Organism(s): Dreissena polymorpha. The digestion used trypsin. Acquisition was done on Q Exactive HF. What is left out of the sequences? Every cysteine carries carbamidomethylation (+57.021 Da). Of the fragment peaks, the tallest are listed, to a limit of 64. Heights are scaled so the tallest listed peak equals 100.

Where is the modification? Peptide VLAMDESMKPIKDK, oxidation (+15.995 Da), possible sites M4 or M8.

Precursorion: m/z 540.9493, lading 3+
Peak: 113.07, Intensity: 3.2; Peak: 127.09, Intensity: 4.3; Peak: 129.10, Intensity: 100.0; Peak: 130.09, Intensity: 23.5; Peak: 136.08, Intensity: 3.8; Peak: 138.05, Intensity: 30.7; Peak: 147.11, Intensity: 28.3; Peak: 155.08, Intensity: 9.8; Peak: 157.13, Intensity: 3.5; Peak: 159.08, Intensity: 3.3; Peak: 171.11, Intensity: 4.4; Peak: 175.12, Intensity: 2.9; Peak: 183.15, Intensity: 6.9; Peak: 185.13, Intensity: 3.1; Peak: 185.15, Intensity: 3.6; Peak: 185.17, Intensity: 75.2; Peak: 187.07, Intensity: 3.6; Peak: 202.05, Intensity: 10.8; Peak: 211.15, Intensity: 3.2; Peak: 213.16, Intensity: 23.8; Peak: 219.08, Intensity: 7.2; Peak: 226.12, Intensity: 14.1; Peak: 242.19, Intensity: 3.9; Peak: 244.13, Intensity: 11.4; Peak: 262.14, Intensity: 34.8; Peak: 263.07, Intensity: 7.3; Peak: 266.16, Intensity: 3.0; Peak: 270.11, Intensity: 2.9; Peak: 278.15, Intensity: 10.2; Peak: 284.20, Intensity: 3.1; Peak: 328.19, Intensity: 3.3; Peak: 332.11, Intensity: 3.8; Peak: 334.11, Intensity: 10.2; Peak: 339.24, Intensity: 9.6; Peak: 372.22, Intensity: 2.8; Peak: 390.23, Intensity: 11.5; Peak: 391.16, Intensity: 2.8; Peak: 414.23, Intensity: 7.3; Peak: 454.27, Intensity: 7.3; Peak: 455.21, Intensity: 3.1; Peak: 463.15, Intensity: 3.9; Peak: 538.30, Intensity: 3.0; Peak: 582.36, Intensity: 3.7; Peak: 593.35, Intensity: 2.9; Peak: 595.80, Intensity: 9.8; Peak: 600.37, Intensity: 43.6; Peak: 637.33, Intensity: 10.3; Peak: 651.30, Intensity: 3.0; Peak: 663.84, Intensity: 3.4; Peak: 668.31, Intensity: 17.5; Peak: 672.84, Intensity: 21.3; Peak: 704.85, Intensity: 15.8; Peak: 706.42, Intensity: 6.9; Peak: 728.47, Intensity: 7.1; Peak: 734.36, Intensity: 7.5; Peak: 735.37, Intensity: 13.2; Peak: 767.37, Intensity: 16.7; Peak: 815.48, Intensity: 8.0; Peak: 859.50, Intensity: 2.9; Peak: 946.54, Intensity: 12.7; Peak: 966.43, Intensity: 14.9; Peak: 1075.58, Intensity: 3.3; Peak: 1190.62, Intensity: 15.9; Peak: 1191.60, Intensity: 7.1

M4 is the site: VLAM[Oxidation]DESMKPIKDK. y(10)(2+) at 595.80, y(8) at 946.54 and y(10) at 1190.62 can be explained by M4 but not by M8.

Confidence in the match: 0.99
Explained peaks: 129.10: y(1)-H2O, 130.09: y(1)-NH3, 147.11: y(1), 157.13: int. LA-CO, 183.15: int. PI-CO, 185.13: int. LA, 185.17: a(2), 211.15: int. PI, 213.16: b(2), 219.08: int. AM[Oxidation], 242.19: int. IK, 244.13: y(2)-H2O, 262.14: y(2), 263.07: int. M[Oxidation]D, 284.20: b(3), 332.11: int. DES, 334.11: int. AM[Oxidation]D, 339.24: int. KPI, 372.22: y(3)-H2O, 390.23: y(3), 454.27: int. PIKD, 463.15: int. AM[Oxidation]DE, 538.30: y(9)(2+), 582.36: y(5)-H2O, 595.80: y(10)(2+), 600.37: y(5), 672.84: y(12)-CH4SO(2+), 704.85: y(12)(2+), 728.47: y(6), 859.50: y(7), 946.54: y(8), 1075.58: y(9), 1190.62: y(10)